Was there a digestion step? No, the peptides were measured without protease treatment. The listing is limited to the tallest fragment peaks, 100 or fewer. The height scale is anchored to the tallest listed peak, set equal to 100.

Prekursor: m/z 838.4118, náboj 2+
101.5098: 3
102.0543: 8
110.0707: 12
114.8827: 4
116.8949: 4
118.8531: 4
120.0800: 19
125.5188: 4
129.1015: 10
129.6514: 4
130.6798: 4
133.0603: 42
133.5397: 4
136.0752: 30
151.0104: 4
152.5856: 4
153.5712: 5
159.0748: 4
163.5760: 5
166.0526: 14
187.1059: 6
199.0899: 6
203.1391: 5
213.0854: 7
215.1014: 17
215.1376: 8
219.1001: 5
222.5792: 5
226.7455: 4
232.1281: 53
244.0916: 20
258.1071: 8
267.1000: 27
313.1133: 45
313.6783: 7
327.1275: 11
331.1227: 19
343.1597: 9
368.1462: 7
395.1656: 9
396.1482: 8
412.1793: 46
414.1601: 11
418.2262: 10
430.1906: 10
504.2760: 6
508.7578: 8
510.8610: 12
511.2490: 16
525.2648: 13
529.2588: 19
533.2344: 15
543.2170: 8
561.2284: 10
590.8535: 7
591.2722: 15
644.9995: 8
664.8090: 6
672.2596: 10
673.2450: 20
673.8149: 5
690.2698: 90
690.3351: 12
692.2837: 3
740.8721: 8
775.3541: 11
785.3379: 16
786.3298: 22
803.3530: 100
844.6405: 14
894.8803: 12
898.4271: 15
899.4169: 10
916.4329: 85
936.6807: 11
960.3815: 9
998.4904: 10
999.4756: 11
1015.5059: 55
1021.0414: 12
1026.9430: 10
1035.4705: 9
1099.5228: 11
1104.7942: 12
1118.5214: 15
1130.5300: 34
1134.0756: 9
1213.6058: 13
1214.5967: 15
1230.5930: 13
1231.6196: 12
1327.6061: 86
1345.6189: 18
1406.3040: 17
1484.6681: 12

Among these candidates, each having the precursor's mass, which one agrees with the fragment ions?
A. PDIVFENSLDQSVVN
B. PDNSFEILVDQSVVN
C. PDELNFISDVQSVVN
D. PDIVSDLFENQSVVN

B

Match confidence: confident, 99%
Peak assignments: 102.0543 -> E immonium | 120.0800 -> F immonium | 133.0603 -> y1 | 187.1059 -> int. SV | 213.0854 -> b2 | 215.1014 -> y2-17 | 232.1281 -> y2 | 244.0916 -> int. DQ | 313.1133 -> int. DQS-18 | 327.1275 -> b3 | 331.1227 -> int. DQS | 343.1597 -> int. VDQ | 396.1482 -> b4-18 | 414.1601 -> b4 | 418.2262 -> y4 | 430.1906 -> int. VDQS | 529.2588 -> y5-17 | 533.2344 -> a5 | 543.2170 -> b5-18 | 561.2284 -> b5 | 672.2596 -> b6-18 | 673.2450 -> b6-17 | 690.2698 -> b6 | 775.3541 -> a7 | 785.3379 -> b7-18 | 786.3298 -> b7-17 | 803.3530 -> b7 | 898.4271 -> b8-18 | 899.4169 -> b8-17 | 916.4329 -> b8 | 1015.5059 -> b9 | 1130.5300 -> b10 | 1327.6061 -> b12-18 | 1345.6189 -> b12